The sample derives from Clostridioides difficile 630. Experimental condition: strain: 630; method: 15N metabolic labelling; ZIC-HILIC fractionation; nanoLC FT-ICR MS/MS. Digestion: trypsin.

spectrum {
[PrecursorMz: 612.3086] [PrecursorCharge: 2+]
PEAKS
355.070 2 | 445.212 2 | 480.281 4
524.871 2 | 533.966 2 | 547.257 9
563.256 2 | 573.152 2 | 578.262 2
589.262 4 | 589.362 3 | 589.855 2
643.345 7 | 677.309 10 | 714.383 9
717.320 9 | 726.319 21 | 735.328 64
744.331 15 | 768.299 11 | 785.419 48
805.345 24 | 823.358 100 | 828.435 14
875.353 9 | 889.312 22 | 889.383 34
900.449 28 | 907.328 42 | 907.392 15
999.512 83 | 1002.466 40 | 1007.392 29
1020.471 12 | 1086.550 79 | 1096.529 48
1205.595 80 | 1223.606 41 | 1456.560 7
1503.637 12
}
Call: HSVDAAYYIGK
Confidence in the match: 0.99
Chemical formula: C56H82N14O17 | Calculated mass: 1222.5982 Da | Share of listed intensity explained: 46% | Bonds covered: 9 of 10 | Source protein: GTPase HflX (hflX, Q189Y8) | Residues: 54-64 | Measured neutral mass: 1222.603 Da | Order taken from the database: G10-K11
Peak identities: 999.512 [y9] | 1086.550 [y10] | 785.419 [y7] | 1223.606 [p] | 1002.466 [b9-H2O] | 889.383 [b8-H2O] | 900.449 [y8] | 726.319 [b7-H2O] | 907.392 [b8] | 744.331 [b7] | 1020.471 [b9] | 714.383 [y6] | 643.345 [y5] | 480.281 [y4] | 563.256 [b6-H2O]